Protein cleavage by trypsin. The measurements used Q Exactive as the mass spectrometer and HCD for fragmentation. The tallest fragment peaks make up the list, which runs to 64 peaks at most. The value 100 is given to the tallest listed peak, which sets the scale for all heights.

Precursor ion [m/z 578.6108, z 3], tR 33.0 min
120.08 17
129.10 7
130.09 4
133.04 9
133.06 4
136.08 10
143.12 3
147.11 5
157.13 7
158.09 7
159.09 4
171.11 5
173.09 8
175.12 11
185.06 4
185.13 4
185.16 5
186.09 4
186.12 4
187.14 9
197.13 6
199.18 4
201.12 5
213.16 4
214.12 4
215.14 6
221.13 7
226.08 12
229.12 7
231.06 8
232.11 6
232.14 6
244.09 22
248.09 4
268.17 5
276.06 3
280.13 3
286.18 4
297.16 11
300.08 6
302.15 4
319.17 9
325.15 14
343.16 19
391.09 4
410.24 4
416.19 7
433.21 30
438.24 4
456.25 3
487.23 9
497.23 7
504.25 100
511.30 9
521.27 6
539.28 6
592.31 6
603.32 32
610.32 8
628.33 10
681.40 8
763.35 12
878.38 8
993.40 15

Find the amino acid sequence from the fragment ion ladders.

Precursor at m/z 578.6108 and 3+, hence neutral mass 1732.811 Da.

y series | from C-terminus | start H2O + H+ (19.018):
y1 175.12: +156.10 = R
y2 232.14: +57.02 = G
y3 319.17: +87.03 = S
y4 433.21: +114.04 = N
y5 504.25: +71.04 = A
y6 603.32: +99.07 = V
y7 763.35: +160.03 = C(+57.02)
y8 878.38: +115.03 = D
y9 993.40: +115.02 = D
The gap from the last y ion to the whole peptide (MH+) is 740.42, which corresponds to an unread stretch

b ladder as read from the N-terminus, with a proton (1.007) as the base:
b2 244.09: +243.08 = a gap that could be D + Q, or E + N, or G + W
b3 343.16: +99.07 = V
b4 456.25: +113.09 = L/I
b6 628.33: +172.08 = a gap that could be A + T

The complement of y 993.40 lies 113.10 from b 628.33: L/I

Together the steps give <243.08>VL<172.08>LDDC(cam)VANSGR, with each open stretch written as its mass. Leu and Ile weigh the same, so both are written L.

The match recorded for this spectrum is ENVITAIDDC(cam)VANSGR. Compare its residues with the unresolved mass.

243.08 Da is EN, whose residues add up to 243.086.
172.08 Da is TA, whose residues add up to 172.085.
The whole peptide comes to 1732.805 Da, against 1732.811 measured.

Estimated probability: 99%
Peak annotations: 133.04 = Imm-C(cam); 143.12 = internal VA-CO; 157.13 = internal AI-CO; 158.09 = y1-NH3+; 171.11 = internal VA; 173.09 = internal TA; 175.12 = y1+; 185.13 = internal AI; 185.16 = internal VI-CO; 186.09 = internal AN; 186.12 = internal NV-CO; 187.14 = internal IT-CO; 197.13 = internal IT-H2O; 201.12 = internal ID-CO; 213.16 = internal VI; 214.12 = internal NV; 215.14 = internal IT; 226.08 = b2-H2O+; 229.12 = internal ID; 231.06 = internal DD; 232.14 = y2+; 244.09 = b2+; 268.17 = internal ITA-H2O; 276.06 = internal DC(cam); 286.18 = internal ITA; 302.15 = y3-NH3+; 319.17 = y3+; 325.15 = b3-H2O+; 343.16 = b3+; 391.09 = internal DDC(cam); 416.19 = y4-NH3+; 433.21 = y4+; 438.24 = b4-H2O+; 456.25 = b4+; 487.23 = y5-NH3+; 504.25 = y5+; 539.28 = b5-H2O+; 603.32 = y6+; 610.32 = b6-H2O+; 628.33 = b6+; 763.35 = y7+; 878.38 = y8+; 993.40 = y9+